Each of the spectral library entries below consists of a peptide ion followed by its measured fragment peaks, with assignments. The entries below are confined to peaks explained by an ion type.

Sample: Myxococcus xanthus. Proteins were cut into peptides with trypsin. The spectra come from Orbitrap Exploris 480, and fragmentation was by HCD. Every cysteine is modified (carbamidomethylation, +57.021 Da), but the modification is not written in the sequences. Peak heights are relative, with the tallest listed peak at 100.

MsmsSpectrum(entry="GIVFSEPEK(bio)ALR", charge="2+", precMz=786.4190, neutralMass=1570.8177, mz_values=[270.181, 288.203, 359.240, 470.259, 651.829, 713.415, 939.508, 1068.550, 1155.582, 1284.640, 1302.649, 1401.730], intensity_values=[29, 4, 8, 25, 11, 7, 100, 21, 47, 4, 36, 5], label=["b3", "y2", "y3", "y6(2+)", "y9(2+)", "y4", "y6", "y7", "y8", "b10", "y9", "y10"])
ID confidence: 90%

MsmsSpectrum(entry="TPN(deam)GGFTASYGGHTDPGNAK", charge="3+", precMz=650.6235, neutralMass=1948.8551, mz_values=[270.109, 314.135, 420.201, 477.224, 486.267, 575.247, 602.270, 616.943, 624.769, 637.796, 644.624, 688.320, 702.341, 732.805, 818.866, 839.401, 867.383, 876.383, 924.916, 953.446, 1116.519, 1203.548], intensity_values=[7, 12, 11, 7, 100, 7, 10, 88, 7, 7, 9, 13, 13, 17, 16, 7, 7, 26, 7, 12, 7, 10], label=["int(PN(deam)G)", "b3", "y8(2+)", "y10(2+)", "y5", "b6", "y12(2+)", "y19(3+)", "b13(2+)", "y13(2+)", "prec-H2O(3+)", "y14(2+)", "y7", "b15(2+)", "y17(2+)", "y8", "y18-H2O(2+)", "y18(2+)", "y19(2+)", "y10", "y11", "y12"])
ID confidence: 99%

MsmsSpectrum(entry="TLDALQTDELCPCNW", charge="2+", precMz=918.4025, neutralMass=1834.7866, mz_values=[258.090, 275.081, 302.113, 319.140, 330.166, 372.133, 383.192, 401.203, 479.170, 496.277, 514.293, 531.203, 559.194, 576.222, 624.334, 642.348, 736.252, 969.446, 987.460, 1082.524, 1100.542, 1242.577, 1260.581], intensity_values=[37, 6, 11, 20, 16, 27, 9, 21, 9, 10, 10, 12, 16, 100, 6, 9, 22, 6, 15, 7, 10, 7, 7], label=["int(CP)", "int(CN)", "y2-NH3", "y2", "b3", "int(PCN)", "b4-H2O", "b4", "y3", "b5-H2O", "b5", "int(LCPC)", "y4-NH3", "y4", "b6-H2O", "b6", "y5", "b9-H2O", "b9", "b10-H2O", "b10", "b11-H2O", "b11"])
ID confidence: 99%